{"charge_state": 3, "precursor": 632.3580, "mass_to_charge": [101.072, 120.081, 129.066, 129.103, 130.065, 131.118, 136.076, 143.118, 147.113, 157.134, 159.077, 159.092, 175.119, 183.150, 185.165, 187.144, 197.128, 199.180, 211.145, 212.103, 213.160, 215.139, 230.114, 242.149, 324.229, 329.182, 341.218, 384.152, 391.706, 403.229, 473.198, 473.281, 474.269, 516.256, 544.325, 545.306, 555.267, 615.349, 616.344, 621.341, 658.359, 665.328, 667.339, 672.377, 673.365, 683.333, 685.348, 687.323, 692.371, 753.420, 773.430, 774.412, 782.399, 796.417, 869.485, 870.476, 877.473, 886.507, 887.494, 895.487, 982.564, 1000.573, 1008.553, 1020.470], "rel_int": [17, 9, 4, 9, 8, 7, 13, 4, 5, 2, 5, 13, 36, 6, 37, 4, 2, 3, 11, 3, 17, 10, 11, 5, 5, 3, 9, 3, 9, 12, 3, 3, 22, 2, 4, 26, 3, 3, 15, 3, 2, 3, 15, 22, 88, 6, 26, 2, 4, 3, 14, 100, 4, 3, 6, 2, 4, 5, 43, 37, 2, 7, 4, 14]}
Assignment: VIQTGDAPLILTGAAALN[Deamidated]R (0.98)
Modifications: deamidation on N18; Elemental formula: C83H143N23O27; Error: -0.1 ppm; Intensity explained: 76%; Bond coverage: 13 of 18; Protein: Acetyl-CoA carboxylase, putative (Tb08.10K10.720, Q57YR7); Position in protein: 1691-1709; Order not fixed by the main ion series: V1-I2, T4-A7, L17-N18
Marked peaks: {"101.072": "Imm-Q", "129.066": "GA internal", "159.077": "TG internal", "175.119": "y(1)", "183.150": "PL-CO internal", "185.165": "a(2)", "187.144": "LT-CO internal", "197.128": "LT-H2O internal", "211.145": "PL internal", "212.103": "QT-H2O internal", "213.160": "b(2)", "215.139": "LT internal", "230.114": "QT internal", "242.149": "IQ internal", "324.229": "PLI internal", "341.218": "b(3)", "403.229": "y(3)", "474.269": "y(4)", "545.306": "y(5)", "616.344": "y(6)", "667.339": "b(7)-H2O", "673.365": "y(7)", "685.348": "b(7)", "774.412": "y(8)", "782.399": "b(8)", "869.485": "y(9)-H2O", "870.476": "y(9)-NH3", "877.473": "b(9)-H2O", "887.494": "y(9)", "895.487": "b(9)", "982.564": "y(10)-H2O", "1000.573": "y(10)", "1008.553": "b(10)"}

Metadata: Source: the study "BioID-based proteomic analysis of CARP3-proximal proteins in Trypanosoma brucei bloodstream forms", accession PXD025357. The sample is from Trypanosoma brucei. Recorded for this sample: material: cells; time: bloodstream form. The sample was digested using trypsin. These spectra were measured on Q Exactive. Where isotope peaks gave a fragment's charge, it was converted to its singly charged m/z.